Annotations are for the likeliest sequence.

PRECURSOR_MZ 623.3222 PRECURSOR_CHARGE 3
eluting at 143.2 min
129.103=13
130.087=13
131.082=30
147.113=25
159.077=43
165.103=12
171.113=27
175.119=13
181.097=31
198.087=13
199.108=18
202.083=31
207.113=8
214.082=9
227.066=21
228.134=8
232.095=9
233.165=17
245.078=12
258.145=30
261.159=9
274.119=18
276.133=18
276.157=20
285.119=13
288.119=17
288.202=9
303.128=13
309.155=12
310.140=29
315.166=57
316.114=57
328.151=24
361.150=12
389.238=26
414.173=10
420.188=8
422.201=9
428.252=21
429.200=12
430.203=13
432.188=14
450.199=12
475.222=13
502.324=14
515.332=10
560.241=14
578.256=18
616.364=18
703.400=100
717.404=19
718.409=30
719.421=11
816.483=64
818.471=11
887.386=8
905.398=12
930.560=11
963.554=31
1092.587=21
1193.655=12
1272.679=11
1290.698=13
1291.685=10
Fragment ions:
ion	m/z
y1-18	129.103
y1-17	130.087
a2	131.082
y1	147.113
b2	159.077
internal PT-28	171.113
internal PT-18	181.097
b3-18	198.087
internal PT	199.108
internal SN	202.083
internal SGS-18	214.082
internal NL	228.134
internal SGS	232.095
internal FL-28	233.165
y2-18	258.145
internal FL	261.159
internal FQ	276.133
y2	276.157
b4-18	285.119
b4	303.128
internal PTE-18	310.140
internal LSN	315.166
internal PTE	328.151
y3	389.238
internal GSFQ	420.188
a5	422.201
internal LSNL	428.252
b5-18	432.188
b5	450.199
internal PTEF	475.222
y4	502.324
b6-18	560.241
b6	578.256
y5	616.364
y6	703.400
y7	816.483
b9-18	887.386
b9	905.398
y8	963.554
y9	1092.587
y10	1193.655
y11-18	1272.679
y11	1290.698
ID: ASGSFQPTEFLSNLLEK (very high, 99%)
Molecular formula: C84H130N20O28 | Theoretical neutral mass: 1866.9363 Da | Intensity explained: 74% | Cleavages seen: 14 of 16 | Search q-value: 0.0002 | Protein: Vitellogenin-6 (vit-6, P18948) | Species: Caenorhabditis elegans | Observed mass: 1866.945 Da

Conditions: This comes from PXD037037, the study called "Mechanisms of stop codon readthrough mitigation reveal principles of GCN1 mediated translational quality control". Organisms in this study: Caenorhabditis elegans and Homo sapiens. The protease used was trypsin. The instrument was Q Exactive HF, and the fragmentation method was HCD.